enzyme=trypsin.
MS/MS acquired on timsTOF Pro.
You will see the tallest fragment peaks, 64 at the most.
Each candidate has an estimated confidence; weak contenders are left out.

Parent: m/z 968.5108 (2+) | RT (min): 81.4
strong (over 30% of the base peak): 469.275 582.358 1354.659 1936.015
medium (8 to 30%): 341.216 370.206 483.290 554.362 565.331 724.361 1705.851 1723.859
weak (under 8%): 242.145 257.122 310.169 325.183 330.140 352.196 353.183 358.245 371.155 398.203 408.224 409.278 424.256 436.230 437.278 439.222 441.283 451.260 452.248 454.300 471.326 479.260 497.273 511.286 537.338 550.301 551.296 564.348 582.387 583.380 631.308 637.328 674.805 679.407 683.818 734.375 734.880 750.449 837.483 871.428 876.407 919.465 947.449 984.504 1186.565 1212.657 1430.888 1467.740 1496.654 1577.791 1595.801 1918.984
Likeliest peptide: VLQQIPASDLFSSAAFGGK (0.99)
Formula: C88H138N22O27
Calculated monoisotopic mass: 1935.0102 Da
Mass error: -1.6 ppm
Precursor neutral mass: 1935.007 Da
Order not shown by the fragments: V1-L2, F16-K19
What each peak is:
257.122: int QQ
341.216: b3
370.206: int LQQ
371.155: int PASD
408.224: y4
441.283: a4
452.248: b4-17
469.275: b4
479.260: y5
483.290: int LQQI
550.301: y6
554.362: a5
564.348: b5-18
565.331: b5-17
582.358: b5
631.308: int PASDLF
637.328: y7
679.407: b6
724.361: y8
734.375: y15(2+)
734.880: y15(2+)+i
750.449: b7
837.483: b8
871.428: y9
984.504: y10
1186.565: y12
1212.657: b11
1354.659: y14
1467.740: y15
1577.791: y16-18
1595.801: y16
1705.851: y17-18
1723.859: y17
1936.015: p